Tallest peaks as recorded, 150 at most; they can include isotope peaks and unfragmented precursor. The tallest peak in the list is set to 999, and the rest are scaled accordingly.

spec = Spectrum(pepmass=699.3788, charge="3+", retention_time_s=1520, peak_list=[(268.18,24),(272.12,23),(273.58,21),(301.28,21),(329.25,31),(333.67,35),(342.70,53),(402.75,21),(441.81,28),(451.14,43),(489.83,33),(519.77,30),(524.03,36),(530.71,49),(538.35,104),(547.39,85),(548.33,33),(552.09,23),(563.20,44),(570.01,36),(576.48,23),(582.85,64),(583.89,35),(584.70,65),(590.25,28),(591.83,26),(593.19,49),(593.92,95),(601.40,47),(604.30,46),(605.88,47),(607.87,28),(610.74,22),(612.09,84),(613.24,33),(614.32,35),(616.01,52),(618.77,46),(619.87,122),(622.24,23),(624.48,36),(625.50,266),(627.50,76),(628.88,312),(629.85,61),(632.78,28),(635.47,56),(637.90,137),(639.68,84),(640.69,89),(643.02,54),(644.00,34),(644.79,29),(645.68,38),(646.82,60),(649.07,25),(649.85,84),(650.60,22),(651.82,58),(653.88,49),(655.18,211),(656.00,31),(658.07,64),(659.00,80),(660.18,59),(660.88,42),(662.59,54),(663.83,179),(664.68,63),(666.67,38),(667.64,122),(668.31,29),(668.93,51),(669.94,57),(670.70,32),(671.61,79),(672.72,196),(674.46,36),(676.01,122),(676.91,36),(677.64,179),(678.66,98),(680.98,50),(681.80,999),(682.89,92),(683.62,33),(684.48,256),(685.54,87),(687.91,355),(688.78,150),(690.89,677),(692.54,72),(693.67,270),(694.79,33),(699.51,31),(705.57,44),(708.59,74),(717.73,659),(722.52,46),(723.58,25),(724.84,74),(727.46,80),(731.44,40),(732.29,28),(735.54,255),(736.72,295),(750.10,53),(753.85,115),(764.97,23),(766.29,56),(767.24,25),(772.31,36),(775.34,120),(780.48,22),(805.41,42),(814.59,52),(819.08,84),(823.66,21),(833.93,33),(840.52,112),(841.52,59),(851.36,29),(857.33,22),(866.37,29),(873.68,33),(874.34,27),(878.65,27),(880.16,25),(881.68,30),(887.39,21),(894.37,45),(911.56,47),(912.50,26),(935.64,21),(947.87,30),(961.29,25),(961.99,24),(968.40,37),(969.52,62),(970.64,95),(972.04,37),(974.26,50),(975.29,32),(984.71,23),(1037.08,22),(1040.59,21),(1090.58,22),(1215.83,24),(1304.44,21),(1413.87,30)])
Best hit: NK(tmtpro)HPTSSEASQSSK(tmtpro) (very high, 99%)
Modifications: a TMTpro tag on K2 and a TMTpro tag on K14
Formula: C75[13C]14H148N22[15N]4O31
Cleavages seen: 9 of 13
Protein match: Something that sticks like glue, isoform A (snama, Q9XZ21)
Residues: 695-708
Taxon: Drosophila melanogaster
Precursor neutral mass: 2095.115 Da
Assigned peaks:
538.35 y2
547.39 b2
548.33 b2 isotope
619.87 b9-H2O++
625.50 y3
628.88 b9++
672.72 b10++
684.48 b3
685.54 b3 isotope
693.67 prec-H2O+++
727.46 b11-H2O++
735.54 y4-H2O
736.72 b11++
775.34 y12++
840.52 y5
841.52 y5 isotope
911.56 y6
912.50 y6 isotope
969.52 b6
1040.59 y7

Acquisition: Origin (species): Drosophila melanogaster. Sample details: material: larval brain; extract: streptavidin pull-down of biotinylated proteins. Proteolytic enzyme: trypsin. Note that the data were acquired on Orbitrap Fusion Lumos with CID fragmentation. The fragment scans are low resolution (about ±0.5 m/z).